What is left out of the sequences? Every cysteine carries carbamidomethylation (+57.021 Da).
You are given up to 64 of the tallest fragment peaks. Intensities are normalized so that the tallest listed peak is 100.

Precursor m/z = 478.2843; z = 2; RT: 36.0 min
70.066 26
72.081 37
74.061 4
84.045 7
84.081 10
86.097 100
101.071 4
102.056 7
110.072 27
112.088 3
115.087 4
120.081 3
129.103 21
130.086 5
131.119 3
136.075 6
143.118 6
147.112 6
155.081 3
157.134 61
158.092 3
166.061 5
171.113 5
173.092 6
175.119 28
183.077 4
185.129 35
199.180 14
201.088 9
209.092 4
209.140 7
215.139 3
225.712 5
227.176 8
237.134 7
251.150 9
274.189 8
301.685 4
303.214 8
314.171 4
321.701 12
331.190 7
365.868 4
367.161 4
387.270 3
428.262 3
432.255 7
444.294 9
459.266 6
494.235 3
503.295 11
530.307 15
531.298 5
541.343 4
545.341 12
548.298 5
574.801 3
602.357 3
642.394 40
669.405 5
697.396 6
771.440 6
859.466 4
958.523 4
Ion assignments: 175.119 (y1) | 274.189 (y2) | 387.270 (y3) | 444.294 (y4) | 545.341 (y5) | 642.394 (y6) | 321.701 (y6(2+)) | 771.440 (y7) | 185.129 (b2) | 314.171 (b3) | 158.092 (y1-NH3) | 157.134 (a2) | 143.118 (GL-CO internal) | 171.113 (GL internal) | 70.066 (imm(P)) | 72.081 (imm(V)) | 74.061 (imm(T)) | 84.045 (imm(E-H2O)) | 86.097 (imm(L/I)) | 102.056 (imm(E)) | 112.088 (imm(R-NH3))
Putative peptide: ALEPTGLVR, probability 0.99
Precursor mass error: +4.4 ppm

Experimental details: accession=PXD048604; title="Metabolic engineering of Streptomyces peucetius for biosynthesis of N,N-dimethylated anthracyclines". Origin (species): Streptomyces peucetius subsp. caesius. Digestion protease: trypsin. The instrument was Q Exactive HF, and the fragmentation method was HCD.